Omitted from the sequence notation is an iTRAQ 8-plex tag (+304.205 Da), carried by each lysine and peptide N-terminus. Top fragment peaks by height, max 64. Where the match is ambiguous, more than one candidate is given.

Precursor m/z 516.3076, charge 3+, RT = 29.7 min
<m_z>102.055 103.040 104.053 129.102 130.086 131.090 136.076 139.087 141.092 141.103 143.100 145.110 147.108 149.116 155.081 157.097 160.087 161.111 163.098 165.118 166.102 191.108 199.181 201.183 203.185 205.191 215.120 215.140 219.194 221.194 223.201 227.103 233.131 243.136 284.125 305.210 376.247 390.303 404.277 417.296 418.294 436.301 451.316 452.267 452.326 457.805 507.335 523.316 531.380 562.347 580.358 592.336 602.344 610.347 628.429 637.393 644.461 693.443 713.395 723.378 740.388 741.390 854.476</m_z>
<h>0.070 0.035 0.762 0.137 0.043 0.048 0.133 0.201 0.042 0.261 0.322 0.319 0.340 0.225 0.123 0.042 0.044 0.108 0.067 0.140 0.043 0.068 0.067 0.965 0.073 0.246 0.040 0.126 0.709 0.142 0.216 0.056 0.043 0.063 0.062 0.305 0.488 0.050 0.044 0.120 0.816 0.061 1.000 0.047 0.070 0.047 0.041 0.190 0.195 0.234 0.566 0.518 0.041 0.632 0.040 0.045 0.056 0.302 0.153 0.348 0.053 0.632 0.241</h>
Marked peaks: y1+ at 451.316 | y2+ at 580.358 | y3+ at 693.443 | b1+ at 376.247 | b2+ at 523.316 | b3+ at 610.347 | b4+ at 741.390 | b5+ at 854.476 | y2-H2O+ at 562.347 | b3-H2O+ at 592.336 | b4-H2O+ at 723.378 | a4+ at 713.395 | immonium E at 102.055 | immonium M at 104.053 | intact tag at 305.210
Possible sequences: {"AFSMIIEK": "near certain"}
Mods: only the fixed ones; Formula: C57[13C]14H119N15[15N]2O18S; Calculated monoisotopic mass: 1545.9050 Da; Matched intensity: 47%; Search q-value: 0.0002

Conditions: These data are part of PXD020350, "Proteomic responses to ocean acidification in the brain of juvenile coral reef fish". Source organism: Acanthochromis polyacanthus. Protease used: trypsin. Acquired on Q Exactive HF.